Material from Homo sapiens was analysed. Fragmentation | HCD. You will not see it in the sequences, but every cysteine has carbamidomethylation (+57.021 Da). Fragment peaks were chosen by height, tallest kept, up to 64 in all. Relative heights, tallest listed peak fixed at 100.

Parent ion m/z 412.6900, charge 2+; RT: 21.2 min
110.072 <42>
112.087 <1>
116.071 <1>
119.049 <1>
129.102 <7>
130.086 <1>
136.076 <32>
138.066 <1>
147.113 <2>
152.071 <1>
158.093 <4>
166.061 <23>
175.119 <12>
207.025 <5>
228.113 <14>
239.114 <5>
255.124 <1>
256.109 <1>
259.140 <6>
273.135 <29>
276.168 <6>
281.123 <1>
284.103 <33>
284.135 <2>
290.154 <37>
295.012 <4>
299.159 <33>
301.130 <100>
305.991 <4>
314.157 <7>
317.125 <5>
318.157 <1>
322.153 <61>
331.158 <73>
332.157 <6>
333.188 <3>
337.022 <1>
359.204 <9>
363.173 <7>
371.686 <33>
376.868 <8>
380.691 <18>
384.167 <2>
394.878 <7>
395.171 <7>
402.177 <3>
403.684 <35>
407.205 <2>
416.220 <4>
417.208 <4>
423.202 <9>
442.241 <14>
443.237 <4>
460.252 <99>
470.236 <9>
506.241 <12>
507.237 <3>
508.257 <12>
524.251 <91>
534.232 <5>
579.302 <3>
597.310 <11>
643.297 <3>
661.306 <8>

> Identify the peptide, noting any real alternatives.
YHTM(+15.99)TR (99%)

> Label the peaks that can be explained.
b2 at 301.130, y4-CH4SO at 460.252, y4 at 524.251, y5++ at 331.158, y5-H2O++ at 322.153, H immonium at 110.072, parent-H2O++ at 403.684, y5-CH4SO++ at 299.159, Y immonium at 136.076, a2 at 273.135, parent-CH4SO++ at 380.691, y1 at 175.119, y4-H2O at 506.241, y5-CH4SO at 597.310, y3 at 423.202, y3-CH4SO at 359.204, y5 at 661.306, y2-NH3 at 259.140, y2 at 276.168, HT internal at 239.114, y1-NH3 at 158.093, b3 at 402.177, y5-H2O at 643.297, b3-H2O at 384.167, R-NH3 immonium at 112.087

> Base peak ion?
The signal at m/z 301.130 corresponds to b2, namely the first 2 residues (YH), charge 1+.

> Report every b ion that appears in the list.
b2 and b3.

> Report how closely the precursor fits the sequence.
The calculated m/z comes out at 412.6896, for an error of +0.9 ppm.

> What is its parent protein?
tRNA wybutosine-synthesizing protein 4 (LCMT2, O60294), residues 419 to 424.